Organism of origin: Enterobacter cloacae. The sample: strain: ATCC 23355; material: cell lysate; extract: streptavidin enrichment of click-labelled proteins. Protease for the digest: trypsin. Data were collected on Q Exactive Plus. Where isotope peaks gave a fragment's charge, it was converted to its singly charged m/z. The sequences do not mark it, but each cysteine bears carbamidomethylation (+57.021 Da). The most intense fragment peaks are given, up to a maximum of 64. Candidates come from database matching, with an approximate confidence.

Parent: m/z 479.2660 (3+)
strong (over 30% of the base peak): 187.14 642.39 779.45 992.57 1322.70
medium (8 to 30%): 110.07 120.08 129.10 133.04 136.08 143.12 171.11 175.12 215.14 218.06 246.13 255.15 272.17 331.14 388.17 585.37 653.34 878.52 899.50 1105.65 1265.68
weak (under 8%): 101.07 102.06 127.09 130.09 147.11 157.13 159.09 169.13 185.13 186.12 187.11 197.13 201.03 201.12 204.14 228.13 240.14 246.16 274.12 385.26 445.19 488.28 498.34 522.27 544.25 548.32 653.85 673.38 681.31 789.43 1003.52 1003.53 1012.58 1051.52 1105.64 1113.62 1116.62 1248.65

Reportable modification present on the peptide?
No, none.

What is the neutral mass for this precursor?
Using (m/z − 1.00728) × 3, the mass is 1434.776 Da.

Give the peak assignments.
y1 175.12; y2 272.17; y3 385.26; y4 498.34; y5 585.37; y6 642.39; y7 779.45; y8 878.52; y9 992.57; y10 1105.65; y11 1265.68; y12 1322.70; b2 171.11; b3 331.14; y2-17 255.15; y11-17 1248.65; y12-17(2+) 653.34; a2 143.12; internal SL 201.12; internal GC 218.06; internal IN 228.13; internal CI-28 246.13; internal CI 274.12; internal CIN 388.17; internal GCIN 445.19; imm(H) 110.07; imm(C(cam)) 133.04

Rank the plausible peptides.
1. LGCINVHGSLLPR (99%)

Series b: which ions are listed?
b2 and b3.

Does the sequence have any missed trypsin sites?
No.